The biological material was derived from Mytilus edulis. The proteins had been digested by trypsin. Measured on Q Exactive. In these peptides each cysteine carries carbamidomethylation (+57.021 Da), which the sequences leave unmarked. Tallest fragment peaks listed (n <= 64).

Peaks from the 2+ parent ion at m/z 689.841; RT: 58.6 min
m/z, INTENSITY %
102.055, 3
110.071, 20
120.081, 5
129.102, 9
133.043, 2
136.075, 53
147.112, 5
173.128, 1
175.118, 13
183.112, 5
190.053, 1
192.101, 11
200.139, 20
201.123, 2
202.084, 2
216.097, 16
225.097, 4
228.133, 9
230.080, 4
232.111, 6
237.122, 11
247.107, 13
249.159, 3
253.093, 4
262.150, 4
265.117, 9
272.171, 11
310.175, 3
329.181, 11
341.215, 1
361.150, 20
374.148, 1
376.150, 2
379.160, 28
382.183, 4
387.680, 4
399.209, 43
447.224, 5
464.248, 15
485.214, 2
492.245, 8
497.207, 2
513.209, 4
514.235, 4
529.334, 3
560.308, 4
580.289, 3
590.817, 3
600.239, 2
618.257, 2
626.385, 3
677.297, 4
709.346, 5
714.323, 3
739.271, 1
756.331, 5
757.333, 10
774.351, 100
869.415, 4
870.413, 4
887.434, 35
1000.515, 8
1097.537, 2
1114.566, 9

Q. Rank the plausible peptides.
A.
1) YTNILPYDHSR [0.99]

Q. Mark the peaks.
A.
110.071: H immonium
136.075: Y immonium
175.118: y1
200.139: int NI-CO
216.097: int TN
225.097: int HS
228.133: int NI
237.122: a2
247.107: b2-H2O
253.093: int DH
262.150: y2
265.117: b2
329.181: int TNI
341.215: int NIL
361.150: b3-H2O
376.150: int PYD
379.160: b3
382.183: y3-NH3
387.680: y6 2+
399.209: y3
464.248: a4
492.245: b4
497.207: y4-NH3
513.209: int PYDH
514.235: y4
600.239: int PYDHS
677.297: y5
774.351: y6
870.413: y7-NH3
887.434: y7
1000.515: y8
1097.537: y9-NH3
1114.566: y9

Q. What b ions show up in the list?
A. b2, b3 and b4.

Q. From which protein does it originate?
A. protein-tyrosine-phosphatase (MEDL_67683, A0A8S3VEM1), residues 866 to 876 (shared; other genes: 1).

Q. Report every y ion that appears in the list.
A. y1, y2, y3, y4, y5, y6, y7, y8 and y9.